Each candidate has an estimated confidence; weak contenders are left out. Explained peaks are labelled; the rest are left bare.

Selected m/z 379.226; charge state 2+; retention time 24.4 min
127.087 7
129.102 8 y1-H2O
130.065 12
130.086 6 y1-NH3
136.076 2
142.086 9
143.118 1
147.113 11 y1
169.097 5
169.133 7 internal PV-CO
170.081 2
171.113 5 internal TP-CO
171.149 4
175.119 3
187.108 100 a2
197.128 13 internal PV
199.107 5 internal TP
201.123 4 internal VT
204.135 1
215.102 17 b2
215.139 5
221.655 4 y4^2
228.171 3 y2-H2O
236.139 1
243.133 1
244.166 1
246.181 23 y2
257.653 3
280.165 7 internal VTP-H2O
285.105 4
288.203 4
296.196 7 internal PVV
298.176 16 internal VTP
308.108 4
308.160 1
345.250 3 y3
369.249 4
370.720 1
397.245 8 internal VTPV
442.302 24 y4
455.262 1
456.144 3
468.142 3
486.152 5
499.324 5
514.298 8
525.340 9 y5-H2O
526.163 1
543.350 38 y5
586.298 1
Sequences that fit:
1. DVTPVVK (confidence 99%)
Modifications: none; Elemental formula: C34H60N8O11; Calculated mass: 756.4382 Da; Matched intensity: 76%; Cleavages seen: 5 of 6; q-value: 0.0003; Protein match: Inner membrane protein YgaP-like transmembrane domain-containing protein (THSYN_15135, A0A2K8U9R8); Position in protein: 66-72; Organism: Candidatus Thiodictyon; Residues the ladder does not order: D1-V2

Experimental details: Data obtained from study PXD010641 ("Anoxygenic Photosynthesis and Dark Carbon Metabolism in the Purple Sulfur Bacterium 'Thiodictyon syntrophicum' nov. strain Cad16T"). Source species: Candidatus Thiodictyon syntrophicum str. Cad16. The sample: strain: Cad16T; genome: GCA_002813775.1; material: cells from in situ dialysis bag culture; medium: autotrophic Pfennig's medium II; setting: Lake Cadagno chemocline, in situ. Protease used: trypsin. These are HCD spectra acquired on Q Exactive.